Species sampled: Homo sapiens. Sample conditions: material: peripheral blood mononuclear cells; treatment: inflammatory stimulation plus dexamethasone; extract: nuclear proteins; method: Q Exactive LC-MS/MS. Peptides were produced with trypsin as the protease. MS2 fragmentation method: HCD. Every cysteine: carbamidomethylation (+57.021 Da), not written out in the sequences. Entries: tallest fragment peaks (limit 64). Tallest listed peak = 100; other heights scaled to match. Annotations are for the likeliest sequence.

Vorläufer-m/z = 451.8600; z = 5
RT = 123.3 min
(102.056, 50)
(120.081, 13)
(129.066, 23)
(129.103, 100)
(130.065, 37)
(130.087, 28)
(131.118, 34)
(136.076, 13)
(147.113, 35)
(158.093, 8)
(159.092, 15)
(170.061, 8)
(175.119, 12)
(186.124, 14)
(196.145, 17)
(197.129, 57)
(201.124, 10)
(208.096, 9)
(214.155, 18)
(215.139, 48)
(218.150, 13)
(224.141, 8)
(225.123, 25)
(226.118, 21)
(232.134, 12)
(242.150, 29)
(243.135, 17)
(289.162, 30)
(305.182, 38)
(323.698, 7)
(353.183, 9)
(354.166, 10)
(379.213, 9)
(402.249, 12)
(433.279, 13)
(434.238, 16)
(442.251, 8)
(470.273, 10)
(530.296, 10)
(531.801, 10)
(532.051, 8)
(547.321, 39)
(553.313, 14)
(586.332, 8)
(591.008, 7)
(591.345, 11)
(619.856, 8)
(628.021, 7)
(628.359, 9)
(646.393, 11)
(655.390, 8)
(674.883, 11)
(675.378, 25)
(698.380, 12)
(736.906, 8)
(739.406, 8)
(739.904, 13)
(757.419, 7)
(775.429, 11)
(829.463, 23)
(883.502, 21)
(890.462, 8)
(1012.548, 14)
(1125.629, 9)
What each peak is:
* 147.113 = y1 +K
* 218.150 = y2 +A
* 305.182 = y3 +S
* 433.279 = y4 +K
* 547.321 = y5 +N
* 646.393 = y6 +V
* 323.698 = y6^2
* 775.429 = y7 +E
* 890.462 = y8 +D
* 736.906 = y13^2
* 829.463 = y15^2 +GK
* 553.313 = y15^3
* 591.008 = y16^3 +I
* 242.150 = b2 +LQ
* 129.103 = y1-H2O
* 130.087 = y1-NH3
* 201.124 = y2-NH3
* 530.296 = y5-NH3
* 757.419 = y7-H2O
* 379.213 = y7-H2O^2
* 224.141 = b2-H2O
* 225.123 = b2-NH3
* 214.155 = a2
* 470.273 = int LRAE
* 102.056 = Imm-E
* 591.345 = y16^3 M+1
First choice: LQIEIGKLRAELDEVNKSAK picked at isotope +1, 0.90
Molecular formula: C98H172N28O32
Calculated monoisotopic mass: 2253.2692 Da
Explained intensity: 47%
Protein match: Lamin-B2 (LMNB2, Q03252)
Organism: Homo sapiens
Observed mass: 2254.264 Da (M+1 peak)